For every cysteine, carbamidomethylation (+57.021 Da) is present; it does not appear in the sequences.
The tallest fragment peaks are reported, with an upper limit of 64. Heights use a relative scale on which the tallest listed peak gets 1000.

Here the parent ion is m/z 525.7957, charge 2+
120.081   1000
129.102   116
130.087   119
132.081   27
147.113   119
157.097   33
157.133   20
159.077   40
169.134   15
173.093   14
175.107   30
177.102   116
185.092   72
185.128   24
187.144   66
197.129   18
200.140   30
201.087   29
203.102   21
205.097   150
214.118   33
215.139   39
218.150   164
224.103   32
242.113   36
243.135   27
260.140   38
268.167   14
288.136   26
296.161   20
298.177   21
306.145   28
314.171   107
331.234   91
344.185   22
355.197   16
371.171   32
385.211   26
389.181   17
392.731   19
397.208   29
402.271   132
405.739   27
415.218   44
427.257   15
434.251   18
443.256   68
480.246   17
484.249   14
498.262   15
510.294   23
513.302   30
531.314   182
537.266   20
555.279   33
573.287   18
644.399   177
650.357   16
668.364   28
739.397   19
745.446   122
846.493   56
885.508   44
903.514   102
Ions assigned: y1 +K = 147.113 | y2 +A = 218.150 | y3 +L = 331.234 | y4 +A = 402.271 | y5 +E = 531.314 | y6 +I = 644.399 | y7 +T = 745.446 | y8 +T = 846.493 | y9 +G = 903.514 | b2 +FG = 205.097 | b3 +T = 306.145 | y1-H2O = 129.102 | y1-NH3 = 130.087 | y2-H2O = 200.140 | y5-H2O = 513.302 | y9-H2O = 885.508 | y9-H2O++ = 443.256 | b3-H2O = 288.136 | b4-H2O = 389.181 | a2 = 177.102 | int. AL-CO = 157.133 | int. GT = 159.077 | int. EA-CO = 173.093 | int. TT-CO = 175.107 | int. TT-H2O = 185.092 | int. AL = 185.128 | int. TI-CO = 187.144 | int. TI-H2O = 197.129 | int. EA = 201.087 | int. TT = 203.102 | int. TI = 215.139 | int. IE = 243.135 | int. IEA-H2O = 296.161 | int. IEA = 314.171 | int. TIE = 344.185 | int. EALA = 385.211 | int. TIEA = 415.218 | int. IEAL = 427.257 | immonium F = 120.081
Best candidate: FGTTIEALAK, 0.99
Modified residues: none
Formula: C48H79N11O15
Monoisotopic mass: 1049.5757 Da
Precursor mass error: +1.1 ppm
Intensity explained: 86%
Measured neutral mass: 1049.577 Da

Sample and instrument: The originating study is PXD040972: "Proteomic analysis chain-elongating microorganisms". Experimental condition: organism: Clostridium kluyveri-dominated enrichment culture; material: cell pellet; medium: mineral medium. The digesting enzyme was trypsin. The mass spectrometer used was Q Exactive, with HCD as the fragmentation method.